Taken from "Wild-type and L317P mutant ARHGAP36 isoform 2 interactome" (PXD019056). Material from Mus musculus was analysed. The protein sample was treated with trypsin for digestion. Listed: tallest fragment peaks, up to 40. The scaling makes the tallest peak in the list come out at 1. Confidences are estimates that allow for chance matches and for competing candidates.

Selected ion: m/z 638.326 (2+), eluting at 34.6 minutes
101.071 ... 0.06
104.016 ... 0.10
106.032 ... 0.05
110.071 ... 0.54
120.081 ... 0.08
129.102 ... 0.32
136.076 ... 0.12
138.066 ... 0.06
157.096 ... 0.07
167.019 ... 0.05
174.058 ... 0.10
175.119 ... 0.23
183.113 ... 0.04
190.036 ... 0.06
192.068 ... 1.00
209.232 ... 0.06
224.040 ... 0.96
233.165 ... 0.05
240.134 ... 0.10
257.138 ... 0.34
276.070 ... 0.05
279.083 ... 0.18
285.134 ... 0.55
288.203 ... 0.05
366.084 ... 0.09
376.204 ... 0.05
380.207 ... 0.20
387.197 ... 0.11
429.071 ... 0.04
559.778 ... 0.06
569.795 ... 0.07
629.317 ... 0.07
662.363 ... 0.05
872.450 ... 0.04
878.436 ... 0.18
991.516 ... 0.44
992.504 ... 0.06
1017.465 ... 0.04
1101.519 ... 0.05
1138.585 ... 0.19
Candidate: HFLSEFKPDR
Match confidence: 0.99
Explained intensity: 44% | Backbone bonds with an ion: 6 of 9 | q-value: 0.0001 | Protein's organism: Mus musculus | Neutral mass: 1274.637 Da
Fragment ions:
101.071 ... 0.06 unknown
104.016 ... 0.10 unknown
106.032 ... 0.05 unknown
110.071 ... 0.54 H immonium
120.081 ... 0.08 F immonium
129.102 ... 0.32 unknown
136.076 ... 0.12 unknown
138.066 ... 0.06 unknown
157.096 ... 0.07 unknown
167.019 ... 0.05 unknown
174.058 ... 0.10 unknown
175.119 ... 0.23 y1
183.113 ... 0.04 unknown
190.036 ... 0.06 unknown
192.068 ... 1.00 unknown
209.232 ... 0.06 unknown
224.040 ... 0.96 unknown
233.165 ... 0.05 unknown
240.134 ... 0.10 unknown
257.138 ... 0.34 a2
276.070 ... 0.05 unknown
279.083 ... 0.18 unknown
285.134 ... 0.55 b2
288.203 ... 0.05 unknown
366.084 ... 0.09 unknown
376.204 ... 0.05 unknown
380.207 ... 0.20 b3-H2O
387.197 ... 0.11 y3
429.071 ... 0.04 unknown
559.778 ... 0.06 unknown
569.795 ... 0.07 y9²⁺
629.317 ... 0.07 prec-H2O²⁺
662.363 ... 0.05 y5
872.450 ... 0.04 unknown
878.436 ... 0.18 y7
991.516 ... 0.44 y8
992.504 ... 0.06 unknown
1017.465 ... 0.04 unknown
1101.519 ... 0.05 b9
1138.585 ... 0.19 y9